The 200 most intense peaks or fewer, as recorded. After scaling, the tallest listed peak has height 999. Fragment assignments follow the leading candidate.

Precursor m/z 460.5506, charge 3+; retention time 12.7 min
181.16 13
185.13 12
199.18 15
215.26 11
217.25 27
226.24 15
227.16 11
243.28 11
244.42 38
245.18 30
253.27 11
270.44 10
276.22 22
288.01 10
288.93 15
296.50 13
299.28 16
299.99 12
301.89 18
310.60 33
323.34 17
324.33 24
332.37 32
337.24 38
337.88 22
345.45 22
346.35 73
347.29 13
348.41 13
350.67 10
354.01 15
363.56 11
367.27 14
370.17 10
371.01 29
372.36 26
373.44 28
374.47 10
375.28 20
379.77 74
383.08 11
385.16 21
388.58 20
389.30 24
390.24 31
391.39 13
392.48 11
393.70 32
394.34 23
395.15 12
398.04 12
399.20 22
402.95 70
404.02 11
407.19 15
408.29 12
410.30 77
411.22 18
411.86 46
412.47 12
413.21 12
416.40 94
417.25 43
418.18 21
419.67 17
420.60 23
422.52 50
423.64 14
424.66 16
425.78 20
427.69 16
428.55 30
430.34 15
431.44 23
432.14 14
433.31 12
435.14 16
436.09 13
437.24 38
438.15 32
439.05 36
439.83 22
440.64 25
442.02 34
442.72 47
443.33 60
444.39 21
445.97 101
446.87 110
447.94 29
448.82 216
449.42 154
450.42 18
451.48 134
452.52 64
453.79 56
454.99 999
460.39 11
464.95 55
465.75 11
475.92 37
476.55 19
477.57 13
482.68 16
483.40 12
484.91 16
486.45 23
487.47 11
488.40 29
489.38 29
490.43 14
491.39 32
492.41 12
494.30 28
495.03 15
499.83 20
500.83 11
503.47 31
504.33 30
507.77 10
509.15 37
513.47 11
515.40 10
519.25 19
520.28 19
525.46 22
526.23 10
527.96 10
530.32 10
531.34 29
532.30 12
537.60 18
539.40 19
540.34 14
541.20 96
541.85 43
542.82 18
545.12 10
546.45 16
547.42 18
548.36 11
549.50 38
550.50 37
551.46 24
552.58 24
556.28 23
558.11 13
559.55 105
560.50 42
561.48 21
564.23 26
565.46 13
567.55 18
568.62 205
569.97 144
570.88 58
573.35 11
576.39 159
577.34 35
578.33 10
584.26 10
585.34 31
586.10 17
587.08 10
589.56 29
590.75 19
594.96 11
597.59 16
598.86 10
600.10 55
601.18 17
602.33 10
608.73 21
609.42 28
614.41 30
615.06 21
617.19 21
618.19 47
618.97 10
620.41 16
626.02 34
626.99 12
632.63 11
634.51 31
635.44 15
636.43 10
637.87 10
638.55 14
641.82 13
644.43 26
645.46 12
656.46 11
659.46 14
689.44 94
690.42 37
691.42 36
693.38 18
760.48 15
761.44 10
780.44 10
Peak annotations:
ion	m/z
y3	375.28
b8++	445.97
parent-H2O+++	454.99
y10++ or b10++	568.62
y5	576.39
y5 13C	577.34
y6	689.44
y6 13C	690.42
First choice: DEHHTALSNMPK, secure
PTMs: none | Molecular formula: C57H90N18O20S | Calculated mass: 1378.6299 Da | Intensity explained: 24% | Bonds covered: 4 of 11

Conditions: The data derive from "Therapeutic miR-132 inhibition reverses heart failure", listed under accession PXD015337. Material from Rattus norvegicus was analysed. Recorded for this sample: material: neonatal rat cardiomyocytes, membrane protein fraction. Protein cleavage by trypsin. For these measurements the instrument was Orbitrap Fusion Lumos. The fragment scans are low resolution (about ±0.5 m/z).